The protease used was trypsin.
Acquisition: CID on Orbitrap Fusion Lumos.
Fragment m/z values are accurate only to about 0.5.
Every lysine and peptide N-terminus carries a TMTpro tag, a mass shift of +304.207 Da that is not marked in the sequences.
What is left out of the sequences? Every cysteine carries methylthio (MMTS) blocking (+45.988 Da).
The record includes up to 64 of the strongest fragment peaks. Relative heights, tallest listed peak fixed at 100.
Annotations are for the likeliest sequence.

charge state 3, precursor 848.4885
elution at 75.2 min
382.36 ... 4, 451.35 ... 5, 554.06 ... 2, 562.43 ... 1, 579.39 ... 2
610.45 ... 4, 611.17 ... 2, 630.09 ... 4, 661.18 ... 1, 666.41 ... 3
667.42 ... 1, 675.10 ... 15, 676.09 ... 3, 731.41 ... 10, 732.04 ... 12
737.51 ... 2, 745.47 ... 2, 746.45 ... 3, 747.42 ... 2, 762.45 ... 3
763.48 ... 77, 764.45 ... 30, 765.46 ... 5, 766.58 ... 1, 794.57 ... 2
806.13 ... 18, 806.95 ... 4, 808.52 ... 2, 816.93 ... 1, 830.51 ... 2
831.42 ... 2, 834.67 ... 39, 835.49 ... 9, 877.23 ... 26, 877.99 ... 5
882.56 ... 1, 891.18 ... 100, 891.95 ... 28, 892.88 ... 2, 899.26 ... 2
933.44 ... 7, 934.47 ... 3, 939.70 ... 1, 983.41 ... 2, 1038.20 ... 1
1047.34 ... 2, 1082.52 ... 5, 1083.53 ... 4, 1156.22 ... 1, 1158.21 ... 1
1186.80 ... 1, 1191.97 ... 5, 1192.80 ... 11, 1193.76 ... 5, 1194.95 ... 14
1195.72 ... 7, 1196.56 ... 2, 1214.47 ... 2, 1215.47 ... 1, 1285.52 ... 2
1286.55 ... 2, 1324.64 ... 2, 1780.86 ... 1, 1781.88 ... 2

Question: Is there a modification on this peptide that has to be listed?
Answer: No, there is none to report.

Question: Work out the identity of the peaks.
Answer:
mz,ion
451.35,y1
579.39,y2
666.41,y3
763.48,y4
382.36,y4++
933.44,y6
1082.52,y7
610.45,b7++
675.10,b8++
731.41,b9++
806.13,b10++
834.67,b11++
891.18,b12++
1047.34,b15++
746.45,y4-NH3
667.42,y3 M+1
764.45,y4 M+1
934.47,y6 M+1
1083.53,y7 M+1

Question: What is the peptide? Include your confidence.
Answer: KAGPGSLELCGLPSQK
Reliability: confident
Other candidates: none

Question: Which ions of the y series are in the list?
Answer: y1, y2, y3, y4, y6 and y7.

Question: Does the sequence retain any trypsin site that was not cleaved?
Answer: Yes: after K1 (1 in all).

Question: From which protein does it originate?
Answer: Ribosomal RNA processing protein 1 homolog B (RRP1B, Q14684), residues 574 to 589.